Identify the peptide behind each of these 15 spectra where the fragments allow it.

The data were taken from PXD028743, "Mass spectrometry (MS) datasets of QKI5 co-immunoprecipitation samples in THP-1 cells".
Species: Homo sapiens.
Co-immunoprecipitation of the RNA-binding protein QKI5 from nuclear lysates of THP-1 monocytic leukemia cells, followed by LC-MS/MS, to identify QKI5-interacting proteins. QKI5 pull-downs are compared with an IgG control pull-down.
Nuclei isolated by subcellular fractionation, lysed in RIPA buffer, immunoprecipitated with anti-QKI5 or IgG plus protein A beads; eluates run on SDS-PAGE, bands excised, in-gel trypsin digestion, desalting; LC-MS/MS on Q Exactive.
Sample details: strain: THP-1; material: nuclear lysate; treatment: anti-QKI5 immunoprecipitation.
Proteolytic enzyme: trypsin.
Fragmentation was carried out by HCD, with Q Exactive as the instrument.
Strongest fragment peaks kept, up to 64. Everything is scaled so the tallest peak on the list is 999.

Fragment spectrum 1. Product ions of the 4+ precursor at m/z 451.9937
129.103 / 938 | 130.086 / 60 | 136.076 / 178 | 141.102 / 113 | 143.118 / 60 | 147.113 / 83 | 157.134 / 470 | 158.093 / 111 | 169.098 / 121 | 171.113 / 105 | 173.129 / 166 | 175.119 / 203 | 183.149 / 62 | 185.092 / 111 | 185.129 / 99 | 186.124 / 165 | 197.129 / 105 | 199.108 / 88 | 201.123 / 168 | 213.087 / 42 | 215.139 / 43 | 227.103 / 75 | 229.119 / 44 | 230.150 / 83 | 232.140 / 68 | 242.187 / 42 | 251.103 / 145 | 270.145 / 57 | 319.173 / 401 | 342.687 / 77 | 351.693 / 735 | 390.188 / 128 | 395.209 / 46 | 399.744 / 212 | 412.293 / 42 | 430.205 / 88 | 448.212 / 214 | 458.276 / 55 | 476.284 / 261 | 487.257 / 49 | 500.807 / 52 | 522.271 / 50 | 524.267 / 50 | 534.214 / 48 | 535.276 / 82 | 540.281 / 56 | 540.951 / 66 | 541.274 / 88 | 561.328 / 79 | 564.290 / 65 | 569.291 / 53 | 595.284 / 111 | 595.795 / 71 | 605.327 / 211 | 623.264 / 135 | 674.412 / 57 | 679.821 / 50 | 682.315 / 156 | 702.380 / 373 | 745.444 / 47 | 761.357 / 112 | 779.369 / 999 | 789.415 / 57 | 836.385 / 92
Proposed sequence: AIKVE[Carbamidomethyl]QATKPSFESGR
Probability correct: 35%
Could also be: [Carbamidomethyl]-AIKVEQATKPSFESGR, 30%; AIKVEQATK[Carbamidomethyl]PSFESGR, 5%
Localization is not certain.
Fragment ions for the leading candidate: a2+ (157.13); y1-NH3+ (158.09); y1+ (175.12); b2+ (185.13); y2+ (232.14); y3+ (319.17); y7++ (390.19); b4+ (412.29); y4-H2O+ (430.21); y4+ (448.21); y10++ (540.28); y14+++ (540.95); y5+ (595.28); y11-NH3++ (595.80); y6+ (682.32); y7-H2O+ (761.36); y7+ (779.37)

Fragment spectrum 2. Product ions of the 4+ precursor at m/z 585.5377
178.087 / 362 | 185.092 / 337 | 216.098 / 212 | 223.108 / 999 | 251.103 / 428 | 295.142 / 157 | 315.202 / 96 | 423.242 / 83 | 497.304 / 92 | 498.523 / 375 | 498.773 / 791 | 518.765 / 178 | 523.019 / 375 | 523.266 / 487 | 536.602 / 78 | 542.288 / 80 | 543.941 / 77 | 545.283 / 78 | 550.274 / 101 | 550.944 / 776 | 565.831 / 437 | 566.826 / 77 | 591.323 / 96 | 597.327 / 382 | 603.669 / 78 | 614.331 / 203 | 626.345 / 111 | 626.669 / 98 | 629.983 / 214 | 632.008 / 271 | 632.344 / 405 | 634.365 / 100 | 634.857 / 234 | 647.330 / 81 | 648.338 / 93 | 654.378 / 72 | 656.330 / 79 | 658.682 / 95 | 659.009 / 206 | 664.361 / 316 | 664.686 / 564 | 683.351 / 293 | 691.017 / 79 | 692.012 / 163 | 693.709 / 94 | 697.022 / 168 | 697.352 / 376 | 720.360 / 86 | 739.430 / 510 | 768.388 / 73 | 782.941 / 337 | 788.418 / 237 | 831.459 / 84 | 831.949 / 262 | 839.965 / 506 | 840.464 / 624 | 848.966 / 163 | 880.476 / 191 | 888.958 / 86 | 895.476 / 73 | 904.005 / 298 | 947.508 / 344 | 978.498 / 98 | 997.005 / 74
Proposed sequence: YSPSQNSPIHHIPSRRS[Phospho]PAK
Probability correct: 70%
Could also be: YSPSQNSPIHHIPS[Phospho]RRSPAK, 25%
Localization is not certain.
Source protein: Bcl-2-associated transcription factor 1 (BCLAF1, Q9NYF8) | Taxon: Homo sapiens
Fragment ions for the leading candidate: a2+ (223.11); b2+ (251.10); y3+ (315.20); y9-H3PO4++ (497.30); y18++++ (523.02); y18++++ iso1 (523.27); y10-H3PO4++ (565.83); y11-H3PO4++ (634.37); y11++ (683.35); y18+++ (697.02); y18+++ iso1 (697.35); y13-H3PO4++ (739.43); y14-H3PO4++ (782.94); y13++ (788.42); y14++ (831.95); y15-H3PO4++ (839.97); y15-H3PO4++ iso1 (840.46); y15++ (888.96); y16-H3PO4++ (904.01); y17-H3PO4++ (947.51); y8+ (978.50)

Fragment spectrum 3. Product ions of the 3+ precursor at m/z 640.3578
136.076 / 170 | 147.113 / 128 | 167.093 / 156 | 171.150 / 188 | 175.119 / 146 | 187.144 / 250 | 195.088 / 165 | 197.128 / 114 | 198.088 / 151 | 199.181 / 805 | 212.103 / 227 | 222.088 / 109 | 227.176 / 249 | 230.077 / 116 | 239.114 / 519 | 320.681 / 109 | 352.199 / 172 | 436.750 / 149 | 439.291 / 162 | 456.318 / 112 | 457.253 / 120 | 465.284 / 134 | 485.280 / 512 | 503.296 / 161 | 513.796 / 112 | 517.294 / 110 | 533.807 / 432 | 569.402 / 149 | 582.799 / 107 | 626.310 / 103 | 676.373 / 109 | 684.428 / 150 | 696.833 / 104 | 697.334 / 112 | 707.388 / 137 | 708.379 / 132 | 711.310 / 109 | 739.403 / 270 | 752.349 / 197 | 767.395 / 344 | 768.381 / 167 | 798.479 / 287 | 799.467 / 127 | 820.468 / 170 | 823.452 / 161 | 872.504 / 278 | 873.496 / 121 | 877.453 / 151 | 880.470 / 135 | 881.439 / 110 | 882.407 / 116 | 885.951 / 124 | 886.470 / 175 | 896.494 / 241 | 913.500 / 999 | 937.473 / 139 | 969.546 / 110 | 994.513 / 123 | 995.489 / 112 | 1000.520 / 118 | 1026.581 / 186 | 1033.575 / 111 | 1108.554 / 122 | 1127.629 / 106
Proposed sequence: [Carbamidomethyl]-APIRPDIVNFVHTNLR
Probability correct: 30%
Could also be: APIRPD[Carbamidomethyl]IVNFVHTNLR, 10%
Localization is not certain.
Fragment ions for the leading candidate: y1+ (175.12); y5++ (320.68); y4-H2O+ (485.28); y4+ (503.30); b9++ (517.29); b6+ (707.39); b7+ (820.47); b9+ (1033.58)

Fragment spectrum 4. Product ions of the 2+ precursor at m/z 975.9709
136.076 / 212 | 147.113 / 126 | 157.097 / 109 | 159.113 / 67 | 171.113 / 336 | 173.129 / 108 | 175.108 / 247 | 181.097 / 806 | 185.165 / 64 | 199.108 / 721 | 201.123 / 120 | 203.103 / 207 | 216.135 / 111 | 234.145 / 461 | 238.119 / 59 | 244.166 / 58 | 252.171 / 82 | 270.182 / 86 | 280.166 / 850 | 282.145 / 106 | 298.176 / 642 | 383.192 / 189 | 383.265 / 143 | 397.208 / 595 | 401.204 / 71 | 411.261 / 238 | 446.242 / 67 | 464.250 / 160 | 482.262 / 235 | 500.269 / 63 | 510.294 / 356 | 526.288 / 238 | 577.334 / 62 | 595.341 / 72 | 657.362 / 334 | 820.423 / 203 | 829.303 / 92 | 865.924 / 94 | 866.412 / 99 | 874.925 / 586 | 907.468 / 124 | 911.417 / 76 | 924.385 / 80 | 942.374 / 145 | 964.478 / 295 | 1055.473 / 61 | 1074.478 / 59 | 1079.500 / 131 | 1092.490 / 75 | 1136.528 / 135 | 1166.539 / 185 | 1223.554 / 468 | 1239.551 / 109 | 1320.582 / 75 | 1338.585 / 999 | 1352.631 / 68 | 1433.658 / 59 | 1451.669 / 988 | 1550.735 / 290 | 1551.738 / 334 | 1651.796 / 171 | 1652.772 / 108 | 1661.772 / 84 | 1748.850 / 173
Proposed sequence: unidentified

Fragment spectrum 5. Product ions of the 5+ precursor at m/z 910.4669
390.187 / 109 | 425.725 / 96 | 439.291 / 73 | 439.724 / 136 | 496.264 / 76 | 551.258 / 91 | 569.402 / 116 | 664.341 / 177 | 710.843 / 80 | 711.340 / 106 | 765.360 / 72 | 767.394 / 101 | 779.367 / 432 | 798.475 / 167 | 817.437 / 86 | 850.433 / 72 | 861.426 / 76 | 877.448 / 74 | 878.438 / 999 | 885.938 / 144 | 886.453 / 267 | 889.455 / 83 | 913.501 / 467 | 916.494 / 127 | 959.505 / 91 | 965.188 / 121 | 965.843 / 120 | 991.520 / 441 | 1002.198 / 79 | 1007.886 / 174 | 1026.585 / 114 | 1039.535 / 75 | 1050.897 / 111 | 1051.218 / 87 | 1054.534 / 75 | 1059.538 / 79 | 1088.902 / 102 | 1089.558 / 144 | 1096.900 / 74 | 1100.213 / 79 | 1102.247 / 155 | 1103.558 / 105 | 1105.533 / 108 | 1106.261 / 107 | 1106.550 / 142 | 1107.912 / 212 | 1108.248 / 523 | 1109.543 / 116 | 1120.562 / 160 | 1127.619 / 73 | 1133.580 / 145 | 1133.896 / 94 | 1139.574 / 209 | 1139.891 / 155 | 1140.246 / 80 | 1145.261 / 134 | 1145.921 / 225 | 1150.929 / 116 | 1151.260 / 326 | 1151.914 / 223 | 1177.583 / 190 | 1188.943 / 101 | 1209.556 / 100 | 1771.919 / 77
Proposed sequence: LGEHNIDVLEGNEQFINAAKIITH[Carbamidomethyl]PNFNGNTLDNDIM[Oxidation]LIK
Probability correct: 15%
Could also be: LGEHNIDVLEGNEQFINAAKIITHPNFNGNTLDND[Carbamidomethyl]IM[Oxidation]LIK, 5%; LGEHNIDVLEGNEQFINAAKIITHPNFNGNTLD[Carbamidomethyl]NDIM[Oxidation]LIK, 5%
Localization is not certain.
Fragment ions for the leading candidate: b7++ (390.19); b8++ (439.72); b9++ (496.26); b5+ (551.26); y5-CH4SO+ (569.40); b6+ (664.34); b13++ (710.84); b13++ iso1 (711.34); b7+ (779.37); y7-CH4SO+ (798.48); b8+ (878.44); y8-CH4SO+ (913.50); b9+ (991.52); y9-CH4SO+ (1026.59); b10+ (1120.56); b11+ (1177.58)

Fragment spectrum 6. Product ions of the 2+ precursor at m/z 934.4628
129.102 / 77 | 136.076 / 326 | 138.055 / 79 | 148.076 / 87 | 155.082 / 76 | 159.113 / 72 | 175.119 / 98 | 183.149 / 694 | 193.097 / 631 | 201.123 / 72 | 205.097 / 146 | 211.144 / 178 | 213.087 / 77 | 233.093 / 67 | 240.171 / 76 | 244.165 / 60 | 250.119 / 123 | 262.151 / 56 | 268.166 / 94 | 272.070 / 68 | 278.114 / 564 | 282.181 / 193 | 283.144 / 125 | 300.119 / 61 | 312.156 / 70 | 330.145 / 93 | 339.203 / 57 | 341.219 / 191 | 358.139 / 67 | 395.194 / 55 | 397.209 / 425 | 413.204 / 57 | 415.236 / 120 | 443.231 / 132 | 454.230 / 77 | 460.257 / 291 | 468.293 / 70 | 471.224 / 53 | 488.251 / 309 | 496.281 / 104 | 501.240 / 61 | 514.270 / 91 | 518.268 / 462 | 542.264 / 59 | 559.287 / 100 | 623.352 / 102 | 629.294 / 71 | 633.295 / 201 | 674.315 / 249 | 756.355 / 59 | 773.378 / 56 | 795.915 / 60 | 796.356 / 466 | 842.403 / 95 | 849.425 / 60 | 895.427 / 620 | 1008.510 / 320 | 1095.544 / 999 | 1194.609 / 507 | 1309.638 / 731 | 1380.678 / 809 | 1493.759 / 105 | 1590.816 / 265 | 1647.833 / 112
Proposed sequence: [Carbamidomethyl]-YGPIADVSIVYDQQSR
Probability correct: 65%
Fragment ions: imm(Y) (136.08); GP internal (155.08); y1+ (175.12); PI-CO internal (183.15); a1+ (193.10); SI internal (201.12); PI internal (211.14); a2+ (250.12); y2+ (262.15); GPI internal (268.17); b2+ (278.11); PIA internal (282.18); GPIA internal (339.20); PIAD internal (397.21); a4+ (460.26); b4+ (488.25); y4-NH3+ (501.24); y4+ (518.27); b5+ (559.29); y5+ (633.30); b6+ (674.32); b7+ (773.38); y14++ (795.92); y6+ (796.36); b8-H2O+ (842.40); y7+ (895.43); y8+ (1008.51); y9+ (1095.54); y10+ (1194.61); y11+ (1309.64); y12+ (1380.68); y13+ (1493.76); y14+ (1590.82); y15+ (1647.83)

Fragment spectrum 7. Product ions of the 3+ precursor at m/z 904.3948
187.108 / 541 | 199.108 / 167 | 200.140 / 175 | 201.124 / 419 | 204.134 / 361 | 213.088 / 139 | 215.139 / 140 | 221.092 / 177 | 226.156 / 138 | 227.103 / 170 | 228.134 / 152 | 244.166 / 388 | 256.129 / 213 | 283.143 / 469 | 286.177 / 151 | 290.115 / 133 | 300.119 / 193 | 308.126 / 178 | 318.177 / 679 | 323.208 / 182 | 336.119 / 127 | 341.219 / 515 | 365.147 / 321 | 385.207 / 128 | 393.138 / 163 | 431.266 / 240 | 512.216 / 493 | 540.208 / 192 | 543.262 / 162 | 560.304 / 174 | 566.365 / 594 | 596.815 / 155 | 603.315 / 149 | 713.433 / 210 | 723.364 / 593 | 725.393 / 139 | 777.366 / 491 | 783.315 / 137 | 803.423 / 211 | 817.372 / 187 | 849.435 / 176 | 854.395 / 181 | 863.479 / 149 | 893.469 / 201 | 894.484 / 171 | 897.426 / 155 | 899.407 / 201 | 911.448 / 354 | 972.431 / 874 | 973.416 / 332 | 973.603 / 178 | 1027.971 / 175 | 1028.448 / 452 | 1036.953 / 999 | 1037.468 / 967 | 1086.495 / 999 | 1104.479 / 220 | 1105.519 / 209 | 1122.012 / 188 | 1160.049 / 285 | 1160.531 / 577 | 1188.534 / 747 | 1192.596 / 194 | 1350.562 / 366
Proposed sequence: N[Deamidated]GYGFVEFEDSRDADDAVYELNGK
Probability correct: 85%
Formula: C118H167N29O45 | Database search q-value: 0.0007 | Source protein: Serine/arginine-rich splicing factor 6 (SRSF6, Q13247) | Taxon: Homo sapiens
Fragment ions: y2-NH3+ (187.11); y2+ (204.13); a3+ (308.13); y3+ (318.18); b3+ (336.12); a4+ (365.15); b4+ (393.14); y4+ (431.27); a5+ (512.22); b5+ (540.21); y5+ (560.30); y6+ (723.36); y8+ (893.47); y17++ (972.43); y18-NH3++ (1028.45); y18++ (1036.95); y19++ (1086.50); y10-H2O+ (1105.52); y21++ (1188.53)

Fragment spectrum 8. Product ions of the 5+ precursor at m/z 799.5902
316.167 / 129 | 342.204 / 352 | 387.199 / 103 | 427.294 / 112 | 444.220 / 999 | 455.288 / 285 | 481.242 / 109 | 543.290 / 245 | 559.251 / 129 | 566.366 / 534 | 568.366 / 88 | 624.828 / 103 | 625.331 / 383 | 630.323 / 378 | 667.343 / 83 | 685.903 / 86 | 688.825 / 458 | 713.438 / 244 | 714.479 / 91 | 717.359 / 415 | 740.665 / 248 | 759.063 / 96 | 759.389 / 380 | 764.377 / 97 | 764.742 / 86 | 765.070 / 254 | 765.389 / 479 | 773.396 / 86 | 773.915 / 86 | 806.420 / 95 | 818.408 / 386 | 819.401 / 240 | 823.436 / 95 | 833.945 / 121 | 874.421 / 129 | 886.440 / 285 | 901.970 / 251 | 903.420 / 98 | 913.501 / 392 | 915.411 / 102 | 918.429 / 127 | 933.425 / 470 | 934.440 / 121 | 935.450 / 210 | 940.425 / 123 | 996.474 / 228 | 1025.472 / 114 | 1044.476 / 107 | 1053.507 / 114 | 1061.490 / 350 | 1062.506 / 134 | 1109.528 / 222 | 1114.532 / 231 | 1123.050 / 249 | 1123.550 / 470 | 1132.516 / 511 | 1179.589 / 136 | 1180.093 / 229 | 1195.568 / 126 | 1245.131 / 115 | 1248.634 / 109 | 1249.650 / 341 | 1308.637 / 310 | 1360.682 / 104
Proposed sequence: ILDILGETC[Carbamidomethyl]KSEPVKEESSELEQPFAQDTSSVGPDR as its M+3 isotope
Probability correct: 80%
Could also be: ILDILGETC[Carbamidomethyl]KSEPVKEESSELEQ[Deamidated]PFAQDTSSVGPDR as its M+2 isotope, 10%
Either deamidation, or the instrument picked a heavier isotope.
Fragment ions for the leading candidate: PFA internal (316.17); b3+ (342.20); y3+ (387.20); a4+ (427.29); y4+ (444.22); b4+ (455.29); y5+ (543.29); PFAQD internal (559.25); b5+ (568.37); y6+ (630.32); y13++ (688.83); y7+ (717.36); y8+ (818.41); b15-NH3++ (833.95); y9-H2O+ (915.41); y9+ (933.43); y19++ (1025.47); y10-NH3+ (1044.48); y10+ (1061.49); y11-H2O+ (1114.53); b20++ (1123.05); b20++ iso1 (1123.55); y11+ (1132.52); b21++ (1179.59); b21++ iso1 (1180.09)

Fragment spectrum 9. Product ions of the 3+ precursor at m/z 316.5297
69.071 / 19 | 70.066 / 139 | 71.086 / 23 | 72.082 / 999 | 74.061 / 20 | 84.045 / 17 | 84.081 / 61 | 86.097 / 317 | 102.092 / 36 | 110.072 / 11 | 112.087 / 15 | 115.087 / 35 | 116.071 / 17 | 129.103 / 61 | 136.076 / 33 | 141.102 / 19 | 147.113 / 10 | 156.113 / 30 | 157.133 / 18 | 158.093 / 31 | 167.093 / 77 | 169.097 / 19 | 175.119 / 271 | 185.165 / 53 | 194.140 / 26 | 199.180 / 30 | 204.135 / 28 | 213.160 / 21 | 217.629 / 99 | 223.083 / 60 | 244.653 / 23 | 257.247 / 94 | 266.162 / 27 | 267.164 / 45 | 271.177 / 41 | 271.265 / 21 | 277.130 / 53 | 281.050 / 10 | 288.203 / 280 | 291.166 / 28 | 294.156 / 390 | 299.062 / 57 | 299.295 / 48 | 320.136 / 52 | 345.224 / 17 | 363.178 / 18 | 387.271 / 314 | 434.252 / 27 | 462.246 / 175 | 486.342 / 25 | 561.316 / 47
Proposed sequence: [Carbamidomethyl]-VHPAVVIR
Probability correct: 40%
Could also be: VH[Carbamidomethyl]PAVVIR, 35%
Localization is not certain.
Fragment ions for the leading candidate: imm(P) (70.07); imm(V) (72.08); imm(L/I) (86.10); imm(H) (110.07); imm(R-NH3) (112.09); a1+ (129.10); PA-CO internal (141.10); y1-NH3+ (158.09); PA internal (169.10); y1+ (175.12); VI-CO internal (185.17); y3++ (194.14); VI internal (213.16); a2+ (266.16); y2-NH3+ (271.18); y2+ (288.20); b2+ (294.16); y3+ (387.27); a4+ (434.25); b4+ (462.25); y4+ (486.34); b5+ (561.32)

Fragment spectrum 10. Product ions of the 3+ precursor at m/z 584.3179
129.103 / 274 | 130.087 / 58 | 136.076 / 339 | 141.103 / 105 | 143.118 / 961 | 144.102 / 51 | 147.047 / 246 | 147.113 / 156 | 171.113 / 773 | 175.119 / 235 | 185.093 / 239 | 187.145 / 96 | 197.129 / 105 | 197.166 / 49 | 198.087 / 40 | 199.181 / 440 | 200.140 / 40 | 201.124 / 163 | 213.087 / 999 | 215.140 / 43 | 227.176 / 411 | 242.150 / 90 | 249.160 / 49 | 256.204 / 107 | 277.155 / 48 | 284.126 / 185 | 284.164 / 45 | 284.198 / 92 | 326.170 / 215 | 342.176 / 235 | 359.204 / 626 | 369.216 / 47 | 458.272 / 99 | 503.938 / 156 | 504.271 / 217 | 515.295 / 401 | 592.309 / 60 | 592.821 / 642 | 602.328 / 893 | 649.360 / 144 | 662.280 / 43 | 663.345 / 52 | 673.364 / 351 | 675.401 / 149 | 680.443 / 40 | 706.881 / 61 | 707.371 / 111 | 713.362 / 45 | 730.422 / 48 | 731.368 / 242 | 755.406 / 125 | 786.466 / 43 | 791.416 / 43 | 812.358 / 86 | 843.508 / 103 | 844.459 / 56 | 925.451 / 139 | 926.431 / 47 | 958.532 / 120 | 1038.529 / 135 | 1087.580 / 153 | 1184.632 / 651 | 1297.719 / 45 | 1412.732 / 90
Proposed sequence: GLAPDLPEDLYH[Carbamidomethyl]LIK
Probability correct: 70%
Fragment ions: y1-H2O+ (129.10); y1-NH3+ (130.09); imm(Y) (136.08); a2+ (143.12); y1+ (147.11); b2+ (171.11); y3++ (187.15); b3+ (242.15); APD internal (284.13); PDL internal (326.17); y12+++ (503.94); y12+++ iso1 (504.27); y9++ (592.82); y10++ (649.36); y11++ (706.88); y5+ (730.42); y12++ (755.41); PEDLYH[Carbamidomethyl] internal (812.36); y6+ (843.51); y7+ (958.53); y8+ (1087.58); y9+ (1184.63); y10+ (1297.72); y11+ (1412.73)

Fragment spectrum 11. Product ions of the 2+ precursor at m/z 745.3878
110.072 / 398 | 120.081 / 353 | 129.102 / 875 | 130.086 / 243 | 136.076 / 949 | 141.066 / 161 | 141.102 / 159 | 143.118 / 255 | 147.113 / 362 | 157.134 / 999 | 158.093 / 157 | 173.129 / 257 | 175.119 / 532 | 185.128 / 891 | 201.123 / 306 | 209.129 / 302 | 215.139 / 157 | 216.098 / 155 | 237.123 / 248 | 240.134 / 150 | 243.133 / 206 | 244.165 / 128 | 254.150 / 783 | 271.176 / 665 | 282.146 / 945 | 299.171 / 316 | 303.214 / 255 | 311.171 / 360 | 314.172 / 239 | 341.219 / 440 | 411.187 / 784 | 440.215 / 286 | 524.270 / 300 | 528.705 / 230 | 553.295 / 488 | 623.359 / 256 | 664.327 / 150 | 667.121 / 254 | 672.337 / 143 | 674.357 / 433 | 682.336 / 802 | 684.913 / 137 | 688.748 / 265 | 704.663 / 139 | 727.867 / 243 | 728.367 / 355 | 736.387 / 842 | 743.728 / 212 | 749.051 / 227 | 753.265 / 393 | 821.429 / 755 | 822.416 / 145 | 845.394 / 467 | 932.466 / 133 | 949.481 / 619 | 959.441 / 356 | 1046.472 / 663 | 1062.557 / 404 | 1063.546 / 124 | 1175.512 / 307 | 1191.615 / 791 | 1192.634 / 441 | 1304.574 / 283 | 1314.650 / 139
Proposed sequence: no reliable match

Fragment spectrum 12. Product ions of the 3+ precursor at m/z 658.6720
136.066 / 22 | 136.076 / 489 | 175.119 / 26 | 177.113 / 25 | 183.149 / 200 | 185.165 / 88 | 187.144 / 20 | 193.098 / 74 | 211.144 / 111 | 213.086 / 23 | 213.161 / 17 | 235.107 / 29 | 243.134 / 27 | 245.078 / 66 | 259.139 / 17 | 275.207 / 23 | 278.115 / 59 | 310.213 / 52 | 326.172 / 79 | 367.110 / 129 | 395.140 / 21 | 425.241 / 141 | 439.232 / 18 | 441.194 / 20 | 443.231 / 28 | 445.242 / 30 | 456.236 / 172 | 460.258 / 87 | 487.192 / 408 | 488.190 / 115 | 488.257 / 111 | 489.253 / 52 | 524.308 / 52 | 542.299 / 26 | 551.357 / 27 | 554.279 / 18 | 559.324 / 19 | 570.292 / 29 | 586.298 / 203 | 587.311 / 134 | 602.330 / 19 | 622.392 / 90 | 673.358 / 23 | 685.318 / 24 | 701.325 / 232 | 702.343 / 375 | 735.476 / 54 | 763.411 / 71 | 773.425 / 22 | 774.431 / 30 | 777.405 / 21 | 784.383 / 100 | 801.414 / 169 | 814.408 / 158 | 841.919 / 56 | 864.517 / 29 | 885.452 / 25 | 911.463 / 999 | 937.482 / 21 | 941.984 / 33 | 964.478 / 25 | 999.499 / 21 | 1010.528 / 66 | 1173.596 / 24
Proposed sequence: [Carbamidomethyl]-YGPIVDVYVPLDFYTR
Probability correct: 70%
Fragment ions: imm(Y) (136.08); y1+ (175.12); PI-CO internal (183.15); IV-CO internal (185.17); a1+ (193.10); PI internal (211.14); IV internal (213.16); y2-NH3+ (259.14); b2+ (278.12); PIV internal (310.21); PLD internal (326.17); PIVD internal (425.24); y3+ (439.23); y7++ (456.24); a4+ (460.26); b4+ (488.26); PIVDV internal (524.31); a5+ (559.32); y4+ (586.30); b5+ (587.31); y5+ (701.33); b6+ (702.34); a7+ (773.43); b7+ (801.41); y6+ (814.41); y7+ (911.46); b8+ (964.48); y8+ (1010.53); y9+ (1173.60)

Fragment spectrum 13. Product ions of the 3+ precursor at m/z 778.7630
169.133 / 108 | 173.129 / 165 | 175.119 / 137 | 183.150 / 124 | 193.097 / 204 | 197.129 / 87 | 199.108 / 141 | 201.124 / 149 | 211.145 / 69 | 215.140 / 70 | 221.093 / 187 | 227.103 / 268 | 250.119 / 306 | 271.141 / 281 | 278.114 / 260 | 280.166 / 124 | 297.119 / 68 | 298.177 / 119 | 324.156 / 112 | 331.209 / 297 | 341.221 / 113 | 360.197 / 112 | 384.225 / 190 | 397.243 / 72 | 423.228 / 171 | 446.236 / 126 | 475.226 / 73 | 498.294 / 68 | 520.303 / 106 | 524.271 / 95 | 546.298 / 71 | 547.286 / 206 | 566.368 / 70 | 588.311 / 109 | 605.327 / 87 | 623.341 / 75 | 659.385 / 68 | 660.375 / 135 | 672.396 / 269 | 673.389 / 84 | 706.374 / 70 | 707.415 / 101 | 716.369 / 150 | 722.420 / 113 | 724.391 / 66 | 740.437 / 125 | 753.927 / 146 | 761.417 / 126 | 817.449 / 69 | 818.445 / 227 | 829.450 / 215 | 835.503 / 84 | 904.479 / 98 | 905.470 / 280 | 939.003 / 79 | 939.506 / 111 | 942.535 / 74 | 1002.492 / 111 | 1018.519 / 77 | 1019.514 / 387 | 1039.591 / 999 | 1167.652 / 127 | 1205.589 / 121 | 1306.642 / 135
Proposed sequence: NK[Formyl]IIAATIENAQPILQIDNAR
Probability correct: 80%
Could also be: [Formyl]-NKIIAATIENAQPILQIDNAR, 10%
Localization is not certain.
Source protein: Keratin, type I cytoskeletal 16 (KRT16, P08779) | Taxon: Homo sapiens
Fragment ions for the leading candidate: y1+ (175.12); b2+ (271.14); y3+ (360.20); b3+ (384.23); y4+ (475.23); y9++ (520.30); y5+ (588.31); y6+ (716.37); b7-H2O+ (722.42); b7+ (740.44); y7+ (829.45); b8-H2O+ (835.50); y8+ (942.54); y9+ (1039.59); b11+ (1167.65)

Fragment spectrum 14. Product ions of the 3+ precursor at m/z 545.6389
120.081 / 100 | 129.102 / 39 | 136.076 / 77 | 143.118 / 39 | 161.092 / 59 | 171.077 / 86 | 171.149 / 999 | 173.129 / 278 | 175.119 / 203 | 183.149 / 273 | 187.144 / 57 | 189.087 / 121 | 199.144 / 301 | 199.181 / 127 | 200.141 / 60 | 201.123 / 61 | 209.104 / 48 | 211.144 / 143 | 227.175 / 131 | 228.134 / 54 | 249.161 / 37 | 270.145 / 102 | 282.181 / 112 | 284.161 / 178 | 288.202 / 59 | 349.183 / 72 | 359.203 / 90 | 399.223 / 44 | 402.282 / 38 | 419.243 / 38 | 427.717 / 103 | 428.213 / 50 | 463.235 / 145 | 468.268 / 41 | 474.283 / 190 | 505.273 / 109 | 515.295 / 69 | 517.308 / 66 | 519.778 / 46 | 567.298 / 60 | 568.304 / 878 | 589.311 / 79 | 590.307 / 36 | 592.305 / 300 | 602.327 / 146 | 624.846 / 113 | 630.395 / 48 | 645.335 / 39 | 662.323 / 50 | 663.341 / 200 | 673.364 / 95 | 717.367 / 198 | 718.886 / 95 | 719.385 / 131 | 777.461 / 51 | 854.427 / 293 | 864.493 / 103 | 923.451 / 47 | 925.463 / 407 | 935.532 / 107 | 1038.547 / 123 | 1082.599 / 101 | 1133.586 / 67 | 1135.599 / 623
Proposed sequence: T[Dehydrated]LNNKFASFIDKVR
Probability correct: 35%
Fragment ions: imm(F) (120.08); y1+ (175.12); y3+ (402.28); y8++ (468.27); y4+ (517.31); y5+ (630.40); y6+ (777.46); y7+ (864.49); y8+ (935.53); y9+ (1082.60)

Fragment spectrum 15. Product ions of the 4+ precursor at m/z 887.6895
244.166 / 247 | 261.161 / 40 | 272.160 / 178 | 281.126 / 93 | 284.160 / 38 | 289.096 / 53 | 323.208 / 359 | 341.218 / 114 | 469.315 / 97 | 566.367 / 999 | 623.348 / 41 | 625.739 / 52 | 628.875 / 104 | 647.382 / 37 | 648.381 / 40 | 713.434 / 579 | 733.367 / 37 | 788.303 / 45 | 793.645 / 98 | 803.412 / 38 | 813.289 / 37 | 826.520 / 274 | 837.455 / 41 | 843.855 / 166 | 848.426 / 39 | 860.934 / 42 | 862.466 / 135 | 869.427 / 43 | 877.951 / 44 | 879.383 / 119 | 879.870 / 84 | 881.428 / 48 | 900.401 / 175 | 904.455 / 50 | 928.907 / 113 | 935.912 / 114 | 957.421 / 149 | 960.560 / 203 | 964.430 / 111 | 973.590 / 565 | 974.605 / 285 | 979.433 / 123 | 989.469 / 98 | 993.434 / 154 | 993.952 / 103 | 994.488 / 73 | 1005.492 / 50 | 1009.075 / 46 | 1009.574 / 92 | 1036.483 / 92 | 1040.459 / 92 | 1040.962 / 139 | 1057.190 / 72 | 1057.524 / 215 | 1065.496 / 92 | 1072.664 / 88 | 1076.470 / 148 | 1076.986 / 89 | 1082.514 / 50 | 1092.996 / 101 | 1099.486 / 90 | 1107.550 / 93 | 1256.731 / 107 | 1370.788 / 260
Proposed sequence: none found